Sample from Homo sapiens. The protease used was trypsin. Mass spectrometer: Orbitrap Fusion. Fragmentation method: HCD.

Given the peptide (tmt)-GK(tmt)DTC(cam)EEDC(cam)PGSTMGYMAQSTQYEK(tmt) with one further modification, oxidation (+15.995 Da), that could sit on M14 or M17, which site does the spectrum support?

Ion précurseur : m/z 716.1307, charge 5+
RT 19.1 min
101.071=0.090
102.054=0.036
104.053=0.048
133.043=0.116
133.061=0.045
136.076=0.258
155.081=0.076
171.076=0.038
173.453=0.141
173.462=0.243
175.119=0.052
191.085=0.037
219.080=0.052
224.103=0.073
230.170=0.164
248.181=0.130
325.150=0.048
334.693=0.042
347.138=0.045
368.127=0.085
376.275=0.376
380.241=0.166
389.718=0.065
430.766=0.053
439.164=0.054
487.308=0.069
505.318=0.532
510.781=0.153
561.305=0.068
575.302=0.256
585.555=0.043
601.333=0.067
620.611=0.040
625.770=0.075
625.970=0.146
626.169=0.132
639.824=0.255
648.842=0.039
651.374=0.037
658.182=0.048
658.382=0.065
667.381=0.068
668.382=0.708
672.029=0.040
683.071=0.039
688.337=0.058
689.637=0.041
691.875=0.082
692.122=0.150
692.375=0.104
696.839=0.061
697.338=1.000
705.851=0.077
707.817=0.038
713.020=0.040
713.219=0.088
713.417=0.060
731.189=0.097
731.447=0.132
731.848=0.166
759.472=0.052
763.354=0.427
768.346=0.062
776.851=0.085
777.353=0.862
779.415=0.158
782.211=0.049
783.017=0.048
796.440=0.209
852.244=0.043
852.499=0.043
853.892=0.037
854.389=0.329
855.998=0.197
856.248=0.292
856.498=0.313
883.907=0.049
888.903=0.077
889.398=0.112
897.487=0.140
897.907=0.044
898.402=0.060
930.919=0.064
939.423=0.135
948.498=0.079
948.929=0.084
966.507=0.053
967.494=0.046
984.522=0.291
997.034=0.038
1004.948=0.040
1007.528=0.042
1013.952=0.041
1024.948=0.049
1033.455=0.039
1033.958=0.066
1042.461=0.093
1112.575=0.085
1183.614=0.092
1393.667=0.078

b14^2 at 1013.952 and b15^2 at 1042.461: consistent with M17, not with M14. Site = M17; peptide = (tmt)-GK(tmt)DTC(cam)EEDC(cam)PGSTMGYM(ox)AQSTQYEK(tmt).

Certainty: fairly high, 95%
Matched peaks: y1 (376.28) | y2 (505.32) | y3 (668.38) | y3^2 (334.69) | y4 (796.44) | y5 (897.49) | y6 (984.52) | y7 (1112.58) | y8 (1183.61) | b3 (759.47) | b3^2 (380.24) | b4^2 (430.77) | b5^2 (510.78) | b6^2 (575.30) | b7^2 (639.82) | b8 (1393.67) | b8^2 (697.34) | b9^2 (777.35) | b11^2 (854.39) | b12^2 (897.91) | b14^2 (1013.95) | b15^2 (1042.46) | y2-18 (487.31) | y4-17 (779.42) | y4-18^2 (389.72) | y6-18 (966.51) | y6-17 (967.49) | b8-18^2 (688.34) | b9-18^2 (768.35) | b12-18^2 (888.90) | b12-17^2 (889.40) | b13-18^2 (939.42) | b14-18^2 (1004.95) | b15-18^2 (1033.46) | int(PG) (155.08) | int(M(ox)A-28) (191.09) | int(M(ox)A) (219.08) | int(M(ox)AQ) (347.14) | int(GYM(ox)) (368.13) | int(GYM(ox)A) (439.16) | Imm-Q (101.07) | Imm-E (102.05) | Imm-M (104.05) | Imm-C(cam) (133.04) | Imm-Y (136.08) | tag ion (230.17) | b12^2 M+1 (898.40) | b15-18^2 M+1 (1033.96)